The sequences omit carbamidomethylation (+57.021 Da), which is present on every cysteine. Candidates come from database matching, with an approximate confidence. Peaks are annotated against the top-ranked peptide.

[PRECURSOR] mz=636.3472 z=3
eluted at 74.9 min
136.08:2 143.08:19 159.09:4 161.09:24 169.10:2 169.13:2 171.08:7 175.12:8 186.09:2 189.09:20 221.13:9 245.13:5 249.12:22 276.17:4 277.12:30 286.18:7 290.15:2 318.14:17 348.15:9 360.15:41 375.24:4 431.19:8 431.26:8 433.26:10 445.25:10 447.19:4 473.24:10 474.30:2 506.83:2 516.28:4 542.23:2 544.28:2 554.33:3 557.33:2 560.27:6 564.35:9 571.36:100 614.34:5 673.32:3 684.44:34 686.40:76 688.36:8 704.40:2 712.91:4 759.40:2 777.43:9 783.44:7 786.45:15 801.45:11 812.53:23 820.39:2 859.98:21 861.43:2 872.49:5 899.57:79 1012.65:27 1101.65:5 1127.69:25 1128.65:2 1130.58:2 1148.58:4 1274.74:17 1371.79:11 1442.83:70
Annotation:
a2	161.09
internal AP	169.10
b2-H2O	171.08
y1	175.12
b2	189.09
internal TF-CO	221.13
internal PF	245.13
internal TF	249.12
y2	276.17
internal FE	277.12
y5++	286.18
b3-H2O	318.14
internal FEA	348.15
internal PFD	360.15
y3	375.24
internal APFD	431.19
b4-H2O	447.19
internal PFDI	473.24
y4	474.30
y9++	506.83
y5-NH3	554.33
y10++	564.35
y5	571.36
y6	684.44
y12++	686.40
internal PFDISK	688.36
y13-H2O++	712.91
y14-H2O++	777.43
y14++	786.45
y7	812.53
y15++	859.98
y8	899.57
y9	1012.65
y10	1127.69
y11	1274.74
y12	1371.79
y13	1442.83
Possible identities:
* STFEAPFDISKIPVVTR - 99%
Modified residues: none
Monoisotopic mass: 1906.0200 Da
Matched intensity: 86%
Cleavages seen: 15 of 16
Protein match: Coatomer subunit gamma (SMACR_05435, A0A8S8ZPL8)
Protein positions: 590-606
Organism: Sordaria macrospora
Precursor neutral mass: 1906.020 Da
Order taken from the database: S1-T2

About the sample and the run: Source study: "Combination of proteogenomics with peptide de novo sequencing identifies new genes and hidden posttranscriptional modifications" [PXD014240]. Organism(s): Sordaria macrospora. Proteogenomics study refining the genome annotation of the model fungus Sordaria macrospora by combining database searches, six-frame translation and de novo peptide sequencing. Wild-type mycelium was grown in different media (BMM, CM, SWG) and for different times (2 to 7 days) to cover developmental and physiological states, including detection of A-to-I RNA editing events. Sample conditions: strain: R19027 (wild type); genotype: wild type; genome: PRJNA391581; material: mycelium; time: 7 days; medium: BMM liquid medium; method: trypsin digestion, pH 8. Proteins were proteolysed with trypsin.